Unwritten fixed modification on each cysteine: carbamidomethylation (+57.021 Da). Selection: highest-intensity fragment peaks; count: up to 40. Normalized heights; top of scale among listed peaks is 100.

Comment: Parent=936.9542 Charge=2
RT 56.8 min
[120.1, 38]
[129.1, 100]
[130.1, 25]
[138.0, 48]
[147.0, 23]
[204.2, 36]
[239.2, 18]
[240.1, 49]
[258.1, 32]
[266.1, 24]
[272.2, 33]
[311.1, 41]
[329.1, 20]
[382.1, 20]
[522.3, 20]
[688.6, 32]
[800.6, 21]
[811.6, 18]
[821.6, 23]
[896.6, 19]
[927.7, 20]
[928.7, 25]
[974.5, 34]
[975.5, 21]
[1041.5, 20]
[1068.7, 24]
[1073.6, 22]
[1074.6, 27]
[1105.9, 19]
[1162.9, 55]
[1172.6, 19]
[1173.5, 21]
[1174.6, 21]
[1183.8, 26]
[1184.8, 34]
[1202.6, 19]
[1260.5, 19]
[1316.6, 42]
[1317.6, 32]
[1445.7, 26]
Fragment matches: no assignments
Leading candidate: unassigned

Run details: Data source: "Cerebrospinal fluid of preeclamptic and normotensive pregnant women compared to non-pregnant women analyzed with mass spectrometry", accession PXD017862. Sample: Homo sapiens. The sample: material: cerebrospinal fluid; clinical group: non-pregnant. Digest: trypsin. Acquired on Orbitrap Fusion Lumos with HCD. MS2 resolution: low (0.5 m/z tolerance).